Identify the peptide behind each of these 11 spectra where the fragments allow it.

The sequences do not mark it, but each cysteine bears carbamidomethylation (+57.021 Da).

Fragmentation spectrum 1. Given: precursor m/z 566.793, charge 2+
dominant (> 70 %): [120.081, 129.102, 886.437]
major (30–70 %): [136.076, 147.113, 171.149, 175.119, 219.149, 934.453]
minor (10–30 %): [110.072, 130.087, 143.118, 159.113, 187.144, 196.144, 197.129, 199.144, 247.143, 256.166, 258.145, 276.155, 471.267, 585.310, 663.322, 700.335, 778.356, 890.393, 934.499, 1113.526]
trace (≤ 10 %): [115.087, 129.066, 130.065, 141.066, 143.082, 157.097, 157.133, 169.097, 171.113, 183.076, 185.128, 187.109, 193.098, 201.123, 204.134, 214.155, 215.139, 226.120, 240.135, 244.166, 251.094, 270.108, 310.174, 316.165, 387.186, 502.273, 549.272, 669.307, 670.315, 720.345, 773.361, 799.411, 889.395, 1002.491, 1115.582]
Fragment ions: 175.119: y1 +R | 471.267: y4 +PQA | 585.310: y5 +N | 700.335: y6 +D | 799.411: y7 +V | 886.437: y8 +S | 247.143: b2 +FV | 316.165: b3-H2O | 219.149: a2 | 120.081: F immonium
Top hit: FVSVDNPQAR
Posterior probability: 0.99
Order not shown by the fragments: F1-V2, P7-A9

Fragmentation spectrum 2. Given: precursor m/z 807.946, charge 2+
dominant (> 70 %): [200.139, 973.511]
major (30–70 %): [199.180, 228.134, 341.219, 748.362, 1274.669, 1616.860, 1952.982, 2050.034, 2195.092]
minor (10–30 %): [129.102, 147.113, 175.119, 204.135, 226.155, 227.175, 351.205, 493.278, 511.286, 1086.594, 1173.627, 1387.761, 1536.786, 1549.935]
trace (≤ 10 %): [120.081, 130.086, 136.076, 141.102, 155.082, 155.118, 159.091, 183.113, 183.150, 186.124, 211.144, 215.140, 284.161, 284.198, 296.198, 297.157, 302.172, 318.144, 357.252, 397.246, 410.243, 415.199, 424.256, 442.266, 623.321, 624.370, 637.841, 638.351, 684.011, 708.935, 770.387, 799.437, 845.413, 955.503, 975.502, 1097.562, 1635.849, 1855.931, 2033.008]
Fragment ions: 147.113: y1 +K | 204.135: y2 +G | 351.205: y3 +F | 748.362: y8 | 973.511: y10 +PK | 1086.594: y11 +L | 1173.627: y12 +S | 1274.669: y13 +T | 637.841: y13++ | 1387.761: y14 +L | 228.134: b2 +NI | 341.219: b3 +L | 442.266: b4 +T | 129.102: y1-H2O | 130.086: y1-NH3 | 186.124: y2-H2O | 955.503: y10-H2O | 424.256: b4-H2O | 511.286: b5-H2O | 624.370: b6-H2O | 200.139: a2 | 799.437: parent-NH3++ | 155.082: internal-PG | 183.150: internal-LP-CO | 199.180: internal-IL-CO | 211.144: internal-LP | 215.140: internal-LT | 226.155: internal-PK | 227.175: internal-IL | 284.161: internal-LTS-H2O | 302.172: internal-LTS | 120.081: F immonium
Top hit: NILTSLPKPGGGEFGK
Posterior probability: 0.99
Order not shown by the fragments: N1-I2, P7-K8, P9-E13

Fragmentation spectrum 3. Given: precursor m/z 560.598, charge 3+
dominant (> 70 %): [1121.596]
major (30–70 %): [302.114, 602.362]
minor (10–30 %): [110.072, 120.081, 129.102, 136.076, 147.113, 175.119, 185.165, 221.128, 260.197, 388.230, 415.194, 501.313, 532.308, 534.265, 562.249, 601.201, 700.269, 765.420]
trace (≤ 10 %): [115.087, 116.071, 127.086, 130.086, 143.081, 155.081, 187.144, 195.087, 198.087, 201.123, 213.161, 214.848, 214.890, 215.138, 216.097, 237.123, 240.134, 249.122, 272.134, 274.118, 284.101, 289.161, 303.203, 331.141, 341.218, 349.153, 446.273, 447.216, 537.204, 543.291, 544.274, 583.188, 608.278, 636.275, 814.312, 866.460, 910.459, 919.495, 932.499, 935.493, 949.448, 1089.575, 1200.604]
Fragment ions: 175.119: y1 +R | 289.161: y2 +N | 388.230: y3 +V | 501.313: y4 +L | 602.362: y5 +T | 765.420: y6 +Y | 866.460: y7 +T | 601.201: b6 | 700.269: b7 +V | 814.312: b8 +N | 272.134: y2-NH3 | 537.204: b6-CH4SO | 583.188: b6-H2O | 636.275: b7-CH4SO | 110.072: H immonium | 136.076: Y immonium
Top hit: HM(+15.99)DGSGVNTYTLVNR
Posterior probability: 0.99
Order not shown by the fragments: H1-G6

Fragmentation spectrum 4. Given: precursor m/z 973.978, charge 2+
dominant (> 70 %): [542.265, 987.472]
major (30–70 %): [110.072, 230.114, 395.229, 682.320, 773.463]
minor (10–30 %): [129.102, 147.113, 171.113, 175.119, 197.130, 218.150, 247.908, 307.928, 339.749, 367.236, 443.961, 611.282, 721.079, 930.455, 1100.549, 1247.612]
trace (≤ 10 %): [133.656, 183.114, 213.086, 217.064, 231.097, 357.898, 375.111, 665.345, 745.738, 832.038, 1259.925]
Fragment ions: 147.113: y1 +K | 218.150: y2 +A | 930.455: y9 | 987.472: y10 +G | 1100.549: y11 +L | 1247.612: y12 +F | 395.229: b4 | 542.265: b5 +M(+15.99) | 129.102: y1-H2O | 611.282: b6-H2O | 682.320: b7-H2O | 197.130: a2 | 367.236: a4 | 171.113: internal-AV | 213.086: internal-PD | 231.097: internal-TE
Top hit: (-17.03)-QLAVM(+15.99)SAFLGPDQAATEAK
Posterior probability: 0.90
Order not shown by the fragments: Q1-V4, S6-A7, P11-E17

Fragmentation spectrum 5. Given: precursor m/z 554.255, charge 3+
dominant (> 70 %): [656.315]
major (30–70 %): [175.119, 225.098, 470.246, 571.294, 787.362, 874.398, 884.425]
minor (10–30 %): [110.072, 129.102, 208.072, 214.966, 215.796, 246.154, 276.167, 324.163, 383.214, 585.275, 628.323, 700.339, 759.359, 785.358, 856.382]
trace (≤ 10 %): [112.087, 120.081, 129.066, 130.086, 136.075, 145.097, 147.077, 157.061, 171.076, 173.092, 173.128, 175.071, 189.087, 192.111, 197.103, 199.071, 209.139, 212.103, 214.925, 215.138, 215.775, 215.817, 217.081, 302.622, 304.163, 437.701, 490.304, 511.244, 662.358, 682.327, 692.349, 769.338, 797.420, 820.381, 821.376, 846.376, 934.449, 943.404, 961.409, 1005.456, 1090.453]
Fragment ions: 175.119: y1 +R | 246.154: y2 +A | 383.214: y3 +H | 192.111: y3++ | 470.246: y4 +S | 571.294: y5 +T | 700.339: y6 +E | 1005.456: y9 +MSS | 585.275: b5 | 656.315: b6 +A | 787.362: b7 +M | 874.398: b8 +S | 437.701: b8++ | 961.409: b9 +S | 1090.453: b10 +E | 682.327: y6-H2O | 769.338: b7-H2O | 856.382: b8-H2O | 943.404: b9-H2O | 628.323: a6 | 759.359: a7 | 147.077: internal-SS-CO | 157.061: internal-SS-H2O | 171.076: internal-TS-H2O | 175.071: internal-SS | 189.087: internal-TS | 197.103: internal-SH-CO | 199.071: internal-SE-H2O | 217.081: internal-SE | 225.098: internal-SH | 110.072: H immonium | 112.087: R-NH3 immonium | 136.075: Y immonium
Top hit: (-17.03)-QGRPYAMSSETSHAR
Posterior probability: 0.99
Order not shown by the fragments: Q1-Y5

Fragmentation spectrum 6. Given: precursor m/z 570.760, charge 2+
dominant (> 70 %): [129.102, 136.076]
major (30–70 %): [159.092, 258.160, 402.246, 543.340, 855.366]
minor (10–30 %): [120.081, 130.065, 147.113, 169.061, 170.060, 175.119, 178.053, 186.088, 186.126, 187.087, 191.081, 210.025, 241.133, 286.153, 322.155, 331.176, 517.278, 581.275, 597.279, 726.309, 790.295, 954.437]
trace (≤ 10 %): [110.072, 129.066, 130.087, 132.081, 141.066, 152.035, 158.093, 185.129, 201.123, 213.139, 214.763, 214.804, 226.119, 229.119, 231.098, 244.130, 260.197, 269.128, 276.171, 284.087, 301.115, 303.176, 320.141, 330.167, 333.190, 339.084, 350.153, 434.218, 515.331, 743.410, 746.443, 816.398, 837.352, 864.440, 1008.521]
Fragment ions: 175.119: y1 +R | 303.176: y3 +GA | 434.218: y4 +M | 597.279: y5 +Y | 855.366: y7 +EE | 954.437: y8 +V | 286.153: b2 +WV | 158.093: y1-NH3 | 837.352: y7-H2O | 258.160: a2 | 136.076: Y immonium | 159.092: W immonium
Top hit: WVEEYMGAR
Posterior probability: 0.99
Order not shown by the fragments: G7-A8

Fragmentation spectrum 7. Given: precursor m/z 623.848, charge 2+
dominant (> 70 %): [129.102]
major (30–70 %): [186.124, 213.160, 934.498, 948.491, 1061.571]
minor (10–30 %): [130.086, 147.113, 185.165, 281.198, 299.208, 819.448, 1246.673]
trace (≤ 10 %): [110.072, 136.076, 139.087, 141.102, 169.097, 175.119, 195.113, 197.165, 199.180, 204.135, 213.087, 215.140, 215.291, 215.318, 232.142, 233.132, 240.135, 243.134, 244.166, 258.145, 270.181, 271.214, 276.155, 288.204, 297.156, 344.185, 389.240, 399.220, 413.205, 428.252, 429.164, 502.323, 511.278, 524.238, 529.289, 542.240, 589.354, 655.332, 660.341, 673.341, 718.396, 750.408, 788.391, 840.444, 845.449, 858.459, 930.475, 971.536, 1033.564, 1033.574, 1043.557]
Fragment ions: 147.113: y1 +K | 276.155: y2 +E | 389.240: y3 +L | 502.323: y4 +L | 589.354: y5 +S | 718.396: y6 +E | 819.448: y7 +T | 948.491: y8 +E | 1061.571: y9 +L | 186.124: b2 +GK | 299.208: b3 +L | 428.252: b4 +E | 529.289: b5 +T | 858.459: b8 +ESL | 971.536: b9 +L | 129.102: y1-H2O | 130.086: y1-NH3 | 258.145: y2-H2O | 930.475: y8-H2O | 1043.557: y9-H2O | 169.097: b2-NH3 | 281.198: b3-H2O | 511.278: b5-H2O | 840.444: b8-H2O | 271.214: a3 | 215.140: internal-LE-CO | 243.134: internal-LE
Top hit: GKLETESLLEK
Posterior probability: 0.99
Order not shown by the fragments: G1-K2

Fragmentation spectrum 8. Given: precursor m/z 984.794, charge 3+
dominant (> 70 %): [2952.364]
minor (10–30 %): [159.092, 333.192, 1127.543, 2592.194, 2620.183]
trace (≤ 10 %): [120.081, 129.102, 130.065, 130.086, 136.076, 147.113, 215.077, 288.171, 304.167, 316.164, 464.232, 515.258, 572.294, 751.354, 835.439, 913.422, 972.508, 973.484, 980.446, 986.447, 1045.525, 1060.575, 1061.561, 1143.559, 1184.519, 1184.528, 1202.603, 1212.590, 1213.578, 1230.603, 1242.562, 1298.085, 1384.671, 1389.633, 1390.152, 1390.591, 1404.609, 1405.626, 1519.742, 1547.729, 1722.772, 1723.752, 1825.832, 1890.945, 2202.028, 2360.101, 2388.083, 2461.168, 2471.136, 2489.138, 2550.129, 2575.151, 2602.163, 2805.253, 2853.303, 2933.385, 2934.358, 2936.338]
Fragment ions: 147.113: y1 +K | 333.192: y2 +W | 464.232: y3 +M | 751.354: y5 +WT | 1127.543: y8 +GRY | 1242.562: y9 +D | 1405.626: y10 +Y | 1722.772: y13 +PGY | 2550.129: y20 | 2853.303: y23 +GFV | 304.167: b3 +VGF | 835.439: b7 | 972.508: b8 +H | 515.258: b9++ +G | 1143.559: b10 +N | 572.294: b10++ | 1230.603: b11 +S | 1384.671: b13 +PG | 1547.729: b14 +Y | 1825.832: b16 +YD | 913.422: b16++ | 2202.028: b19 +GRY | 2388.083: b20 +W | 2489.138: b21 +T | 2620.183: b22 +M | 130.086: y1-NH3 | 316.164: y2-NH3 | 1389.633: y22-H2O++ | 1390.152: y22-NH3++ | 1212.590: b11-H2O | 1213.578: b11-NH3 | 2471.136: b21-H2O | 2602.163: b22-H2O | 129.102: a2 | 1202.603: a11 | 1519.742: a14 | 2360.101: a20 | 2592.194: a22 | 2952.364: parent | 120.081: F immonium | 136.076: Y immonium | 159.092: W immonium
Top hit: VGFVFREHGNSPGYYDGRYWTMWK
Posterior probability: 0.99
Order not shown by the fragments: G2-F3, F5-E7, P12-G13, G17-Y19

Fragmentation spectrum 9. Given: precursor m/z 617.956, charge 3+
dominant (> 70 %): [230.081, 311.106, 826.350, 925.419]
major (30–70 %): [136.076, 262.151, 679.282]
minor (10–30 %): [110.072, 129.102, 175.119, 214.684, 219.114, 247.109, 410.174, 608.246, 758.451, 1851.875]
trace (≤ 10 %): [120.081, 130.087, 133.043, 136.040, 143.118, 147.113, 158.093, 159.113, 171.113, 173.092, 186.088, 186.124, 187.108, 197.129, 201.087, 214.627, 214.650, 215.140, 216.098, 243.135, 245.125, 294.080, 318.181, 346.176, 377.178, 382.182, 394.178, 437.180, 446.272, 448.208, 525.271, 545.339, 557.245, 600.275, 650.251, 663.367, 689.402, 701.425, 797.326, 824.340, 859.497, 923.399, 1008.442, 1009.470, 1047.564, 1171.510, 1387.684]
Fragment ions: 175.119: y1 +R | 262.151: y2 +S | 446.272: y4 +LA | 545.339: y5 +V | 701.425: y7 +GV | 758.451: y8 +G | 1387.684: y13 | 650.251: b6 | 797.326: b7 +F | 158.093: y1-NH3 | 245.125: y2-NH3 | 110.072: H immonium | 120.081: F immonium | 133.043: C(cam) immonium
Top hit: (-17.03)-QDTHGQFCHGGVVLASR
Posterior probability: 0.90
Order not shown by the fragments: Q1-H4, G5-Q6, C8-H9, G11-V12, L14-A15

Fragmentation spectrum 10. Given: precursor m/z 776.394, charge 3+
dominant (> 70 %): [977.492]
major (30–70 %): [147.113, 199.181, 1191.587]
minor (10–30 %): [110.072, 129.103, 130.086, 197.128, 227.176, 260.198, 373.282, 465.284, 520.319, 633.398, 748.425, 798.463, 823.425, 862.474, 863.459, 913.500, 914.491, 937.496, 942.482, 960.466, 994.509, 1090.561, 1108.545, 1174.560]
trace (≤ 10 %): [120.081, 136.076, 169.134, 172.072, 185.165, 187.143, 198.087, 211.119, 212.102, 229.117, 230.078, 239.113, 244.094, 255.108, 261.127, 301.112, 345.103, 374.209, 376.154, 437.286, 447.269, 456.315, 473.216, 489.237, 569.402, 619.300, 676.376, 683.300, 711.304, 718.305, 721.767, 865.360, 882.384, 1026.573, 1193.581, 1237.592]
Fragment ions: 977.492: y7 | 489.237: y7++ | 862.474: b7 | 1090.561: b9 +EV | 1237.592: b10 +M(+15.99) | 619.300: b10++ | 960.466: y7-NH3 | 120.081: F immonium | 136.076: Y immonium
Top hit: WRIFASTEVM(+15.99)LQWVYPER
Posterior probability: 0.60

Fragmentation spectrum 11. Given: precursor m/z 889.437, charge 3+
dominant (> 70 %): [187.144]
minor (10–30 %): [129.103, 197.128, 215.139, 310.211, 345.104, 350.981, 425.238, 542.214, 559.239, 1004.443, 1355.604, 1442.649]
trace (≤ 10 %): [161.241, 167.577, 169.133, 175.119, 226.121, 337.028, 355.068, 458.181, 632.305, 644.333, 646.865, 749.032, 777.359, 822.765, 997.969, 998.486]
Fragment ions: 175.119: y1 +R | 632.305: y5 | 1355.604: y12 | 1442.649: y13 +S | 215.139: b2 +TI | 559.239: b5 +DND | 777.359: y14-NH3++ | 197.128: b2-H2O | 542.214: b5-NH3 | 187.144: a2 | 310.211: internal-IPV | 345.104: internal-DND | 425.238: internal-DIPV
Top hit: TIDNDIPVIDKSFGFDSAVEEAQR
Posterior probability: 0.90
Order not shown by the fragments: T1-I2, D3-D5, I6-K11, F13-V19, E20-Q23

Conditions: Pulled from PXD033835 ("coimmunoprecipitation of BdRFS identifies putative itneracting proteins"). The specimen is from Brachypodium distachyon. Co-IP eluates run briefly on 12.5% SDS-PAGE, excised as single band, reduced, alkylated, in-gel trypsin digested; nanoLC on C18 PepMap 25 cm, 30 min gradient; Q Exactive HF-X top-15 DDA with HCD. Proteins were digested with trypsin. Charge deconvolution was applied to those fragments whose charge was readable.